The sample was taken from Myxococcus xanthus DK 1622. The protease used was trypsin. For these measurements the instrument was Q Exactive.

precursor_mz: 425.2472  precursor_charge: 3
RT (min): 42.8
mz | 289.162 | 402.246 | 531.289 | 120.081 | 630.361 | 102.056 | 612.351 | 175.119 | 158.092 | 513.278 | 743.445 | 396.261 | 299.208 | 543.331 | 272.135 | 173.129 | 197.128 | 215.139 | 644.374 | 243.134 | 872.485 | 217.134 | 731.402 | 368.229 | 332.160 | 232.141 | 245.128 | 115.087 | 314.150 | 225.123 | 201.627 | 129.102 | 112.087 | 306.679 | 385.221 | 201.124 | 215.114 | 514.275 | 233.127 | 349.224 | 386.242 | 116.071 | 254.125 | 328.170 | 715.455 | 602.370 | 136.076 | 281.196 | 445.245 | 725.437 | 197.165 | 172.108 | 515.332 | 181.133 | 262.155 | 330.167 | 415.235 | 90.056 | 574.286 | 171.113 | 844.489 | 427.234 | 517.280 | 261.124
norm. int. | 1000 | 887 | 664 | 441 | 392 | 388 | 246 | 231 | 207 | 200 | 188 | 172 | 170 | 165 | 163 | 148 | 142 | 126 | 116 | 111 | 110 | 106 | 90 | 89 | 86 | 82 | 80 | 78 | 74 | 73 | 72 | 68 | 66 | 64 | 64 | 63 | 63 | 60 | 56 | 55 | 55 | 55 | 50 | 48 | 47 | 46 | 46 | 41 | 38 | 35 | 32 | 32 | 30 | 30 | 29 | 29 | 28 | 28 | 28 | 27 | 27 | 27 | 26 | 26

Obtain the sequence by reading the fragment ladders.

Precursor record: m/z 425.2472 | charge 3+ | neutral mass 1272.720 Da.

For the y series, read from the C-terminus and start from water plus a proton (19.018):
y1 175.119: +156.101 = R
y2 232.141: +57.022 = G
y3 289.162: +57.021 = G
y4 402.246: +113.084 = L/I
y5 531.289: +129.043 = E
y6 644.374: +113.085 = L/I
y7 731.402: +87.028 = S
Step from the final y ion to the whole peptide (MH+): 542.33 = an unread stretch

b ions in order from the N-terminus, measured from a proton (1.007):
b(n) 299.208: +298.201 = an unread stretch
b(n) 396.261: +97.053 = P
b(n) 543.331: +147.070 = F
b(n) 630.361: +87.030 = S
b(n) 743.445: +113.084 = L/I
b(n) 872.485: +129.040 = E

These singly charged ions give only part of the sequence: [298.201]PFSLELGGR. I and L are not distinguished.

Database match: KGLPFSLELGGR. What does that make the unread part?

The gap of 298.201 is KGL, calculated 298.200.
Calculated mass 1272.719 Da; observed 1272.720 Da.

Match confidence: 0.99
Labelled peaks: 289.162 y3+ | 402.246 y4+ | 531.289 y5+ | 120.081 immonium F | 630.361 b6+ | 102.056 immonium E | 612.351 b6-H2O+ | 175.119 y1+ | 158.092 y1-NH3+ | 513.278 y5-H2O+ | 743.445 b7+ | 396.261 b4+ | 299.208 b3+ | 543.331 b5+ | 272.135 y3-NH3+ | 173.129 int(SL-CO) | 215.139 int(LE-CO) | 644.374 y6+ | 243.134 int(LE) | 872.485 b8+ | 217.134 int(PF-CO) | 731.402 y7+ | 332.160 int(PFS) | 232.141 y2+ | 245.128 int(PF) | 314.150 int(PFS-H2O) | 225.123 int(LE-H2O) | 201.627 y4++ | 112.087 immonium R-NH3 | 306.679 b6-H2O++ | 385.221 y4-NH3+ | 201.124 int(SL) | 215.114 y2-NH3+ | 715.455 a7+ | 602.370 a6+ | 281.196 b3-H2O+ | 445.245 int(LPFS) | 725.437 b7-H2O+ | 515.332 a5+ | 330.167 int(SLE) | 415.235 int(GLPF) | 574.286 int(PFSLE) | 171.113 int(GL) | 844.489 a8+